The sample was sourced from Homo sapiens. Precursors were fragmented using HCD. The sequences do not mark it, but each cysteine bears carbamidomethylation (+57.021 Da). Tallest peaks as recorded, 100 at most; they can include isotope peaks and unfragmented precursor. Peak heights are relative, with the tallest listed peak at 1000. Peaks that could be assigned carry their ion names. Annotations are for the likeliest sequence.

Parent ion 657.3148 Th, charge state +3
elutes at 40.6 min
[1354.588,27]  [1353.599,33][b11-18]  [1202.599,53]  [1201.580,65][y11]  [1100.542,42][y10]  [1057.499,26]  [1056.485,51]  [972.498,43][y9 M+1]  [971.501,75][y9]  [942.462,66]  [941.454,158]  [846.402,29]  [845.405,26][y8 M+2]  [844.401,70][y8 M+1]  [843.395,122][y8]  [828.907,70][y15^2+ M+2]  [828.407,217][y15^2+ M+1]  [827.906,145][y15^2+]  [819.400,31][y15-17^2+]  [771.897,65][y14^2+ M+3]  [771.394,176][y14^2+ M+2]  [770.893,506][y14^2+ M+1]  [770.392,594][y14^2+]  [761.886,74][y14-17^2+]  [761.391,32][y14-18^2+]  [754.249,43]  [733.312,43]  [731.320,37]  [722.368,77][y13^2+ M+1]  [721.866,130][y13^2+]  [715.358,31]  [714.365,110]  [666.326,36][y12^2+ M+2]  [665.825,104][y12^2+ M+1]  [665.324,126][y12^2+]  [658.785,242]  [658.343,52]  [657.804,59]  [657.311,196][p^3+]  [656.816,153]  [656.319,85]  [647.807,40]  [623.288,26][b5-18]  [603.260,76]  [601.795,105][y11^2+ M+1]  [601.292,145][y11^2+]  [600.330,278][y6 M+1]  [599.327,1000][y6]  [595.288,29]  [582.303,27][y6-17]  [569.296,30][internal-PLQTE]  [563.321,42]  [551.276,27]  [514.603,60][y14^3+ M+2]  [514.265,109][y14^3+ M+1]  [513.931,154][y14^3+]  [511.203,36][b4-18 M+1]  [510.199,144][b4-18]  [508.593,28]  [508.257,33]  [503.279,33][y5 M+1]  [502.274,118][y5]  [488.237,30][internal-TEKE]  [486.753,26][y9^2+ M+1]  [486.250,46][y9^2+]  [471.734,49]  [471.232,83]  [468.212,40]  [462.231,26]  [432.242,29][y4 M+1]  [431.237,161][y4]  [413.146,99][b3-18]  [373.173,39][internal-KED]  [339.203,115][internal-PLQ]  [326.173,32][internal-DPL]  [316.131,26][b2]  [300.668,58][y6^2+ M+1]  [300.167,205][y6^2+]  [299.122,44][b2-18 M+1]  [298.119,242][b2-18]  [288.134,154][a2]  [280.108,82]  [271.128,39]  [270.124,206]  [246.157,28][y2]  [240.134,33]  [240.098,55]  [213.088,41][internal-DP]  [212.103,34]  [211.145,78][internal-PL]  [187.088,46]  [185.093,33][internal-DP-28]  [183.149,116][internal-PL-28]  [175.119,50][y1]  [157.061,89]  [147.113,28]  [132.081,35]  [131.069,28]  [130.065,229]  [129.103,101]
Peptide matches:
* EWDPLQTEKEDPAGQAR 99%
Calculated mass: 1968.9177 Da; Share of listed intensity explained: 72%; From protein: Intraflagellar transport protein 43 homolog (IFT43, Q96FT9); Position in protein: 190-206; Protein's organism: Homo sapiens; Neutral mass: 1968.923 Da